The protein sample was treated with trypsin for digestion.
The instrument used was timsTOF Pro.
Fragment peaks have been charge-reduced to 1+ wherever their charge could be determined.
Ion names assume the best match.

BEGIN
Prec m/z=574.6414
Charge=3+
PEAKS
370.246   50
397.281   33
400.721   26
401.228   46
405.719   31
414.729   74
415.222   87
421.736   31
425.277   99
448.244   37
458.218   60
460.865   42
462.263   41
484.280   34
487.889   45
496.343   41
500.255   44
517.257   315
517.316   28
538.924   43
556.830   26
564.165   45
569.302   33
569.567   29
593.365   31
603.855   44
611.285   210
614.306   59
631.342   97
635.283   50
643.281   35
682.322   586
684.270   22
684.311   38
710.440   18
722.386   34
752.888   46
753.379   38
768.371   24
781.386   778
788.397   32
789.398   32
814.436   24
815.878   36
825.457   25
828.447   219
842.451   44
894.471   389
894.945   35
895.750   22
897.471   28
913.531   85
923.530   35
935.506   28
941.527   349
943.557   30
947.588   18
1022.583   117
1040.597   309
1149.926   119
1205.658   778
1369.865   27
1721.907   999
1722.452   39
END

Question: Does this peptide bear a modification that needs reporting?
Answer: Yes. What should be reported: hydroxyisobutyrylation on K7.

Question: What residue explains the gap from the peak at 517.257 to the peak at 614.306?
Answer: Measured gap 97.049 versus residue mass 97.053: a match to proline (P).

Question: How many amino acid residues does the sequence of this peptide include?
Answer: Number of residues: 15.

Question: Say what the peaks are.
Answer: {"405.719": "b7-H2O 2+", "414.729": "b7 2+", "425.277": "internal-PK[+86.0368]L", "462.263": "b8-H2O 2+", "517.257": "b5", "611.285": "y5", "614.306": "b6", "682.322": "y6", "752.888": "b13 2+", "781.386": "y7", "788.397": "b14 2+", "828.447": "b7", "894.471": "y8", "913.531": "a8", "941.527": "b8", "1022.583": "b9-H2O", "1040.597": "b9", "1205.658": "y10", "1721.907": "parent"}

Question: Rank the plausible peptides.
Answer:
#1 SKDSVPK[+86.0368]LVADFMAK - good, 90%

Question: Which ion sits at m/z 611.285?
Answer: At m/z 611.285 the ion is y5, which denotes the last 5 residues (DFMAK), charge 1+.

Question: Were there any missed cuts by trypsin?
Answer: Missed cleavage count: 1; located after K2.